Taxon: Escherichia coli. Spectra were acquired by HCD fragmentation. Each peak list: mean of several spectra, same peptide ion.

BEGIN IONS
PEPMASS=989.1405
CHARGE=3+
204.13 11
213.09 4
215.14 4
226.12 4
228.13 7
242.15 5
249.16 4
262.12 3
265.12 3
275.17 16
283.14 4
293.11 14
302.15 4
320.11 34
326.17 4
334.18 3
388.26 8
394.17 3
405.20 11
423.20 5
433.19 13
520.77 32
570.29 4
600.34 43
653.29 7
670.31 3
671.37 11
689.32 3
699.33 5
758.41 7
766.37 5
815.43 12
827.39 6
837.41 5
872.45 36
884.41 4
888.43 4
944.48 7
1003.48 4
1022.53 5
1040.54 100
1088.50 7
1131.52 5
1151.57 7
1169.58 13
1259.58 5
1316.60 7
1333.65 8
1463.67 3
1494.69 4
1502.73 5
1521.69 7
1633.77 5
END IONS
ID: MGMLPSASLNEQGFGLYEPAGGSAPDIAGK (very high, 99%)
Modifications: none
Molecular formula: C129H201N33O43S2
Theoretical neutral mass: 2964.3997 Da
Share of listed intensity explained: 83%
Backbone bonds with an ion: 18 of 29
Taxon: Escherichia coli
Residues whose order the peaks leave open: M1-M3, P5-L9, N10-E11, G15-L16, P19-A20, P25-D26, G29-K30
Matched peaks: y2 at 204.13; int(PD) at 213.09; int(PAG) at 226.12; int(LN) at 228.13; int(IAG) at 242.15; int(GFG) at 262.12; int(YE-CO) at 265.12; y3 at 275.17; int(PAGG) at 283.14; int(YE) at 293.11; int(GML) at 302.15; b3 at 320.11; int(PDI) at 326.17; int(GLY) at 334.18; y4 at 388.26; a4 at 405.20; b4 at 433.19; y12(2+) at 520.77; int(PSASLN) at 570.29; y6 at 600.34; b7-H2O at 670.31; y7 at 671.37; y8 at 758.41; y9 at 815.43; y10 at 872.45; b9 at 888.43; y12-H2O at 1022.53; y12 at 1040.54; b11 at 1131.52; y13-H2O at 1151.57; y13 at 1169.58; b12 at 1259.58; b13 at 1316.60; b14 at 1463.67; b16 at 1633.77